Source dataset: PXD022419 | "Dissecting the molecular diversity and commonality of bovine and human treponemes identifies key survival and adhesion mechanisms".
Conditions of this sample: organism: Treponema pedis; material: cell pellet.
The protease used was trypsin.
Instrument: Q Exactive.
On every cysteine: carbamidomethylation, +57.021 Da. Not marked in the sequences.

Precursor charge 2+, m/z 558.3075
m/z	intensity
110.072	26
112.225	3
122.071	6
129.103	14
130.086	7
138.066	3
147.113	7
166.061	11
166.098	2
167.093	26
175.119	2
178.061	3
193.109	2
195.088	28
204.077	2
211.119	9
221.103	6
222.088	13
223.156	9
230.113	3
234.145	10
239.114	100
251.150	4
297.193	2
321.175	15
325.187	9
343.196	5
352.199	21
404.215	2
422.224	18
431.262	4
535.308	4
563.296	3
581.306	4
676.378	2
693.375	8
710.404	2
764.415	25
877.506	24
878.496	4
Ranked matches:
#1 THIAGTITSSK (0.99)
Modifications: none
Elemental formula: C47H82N14O17
Calculated mass: 1114.5982 Da
Precursor error: +2.0 ppm
Explained intensity: 73%
Backbone bonds with an ion: 8 of 10
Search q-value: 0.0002
Protein: Transcriptional regulator MntR (TPE_0797, S5ZYU5)
Residues: 5-15
Ion assignments:
Imm-H 110.072
y1-H2O 129.103
y1-NH3 130.086
y1 147.113
a2 211.119
b2-H2O 221.103
int. HI-CO 223.156
int. AGT 230.113
y2 234.145
b2 239.114
int. HI 251.150
y3 321.175
int. IAGT 343.196
b3 352.199
y4-H2O 404.215
y4 422.224
y5 535.308
b6-H2O 563.296
b6 581.306
b7-H2O 676.378
y7 693.375
y8 764.415
y9 877.506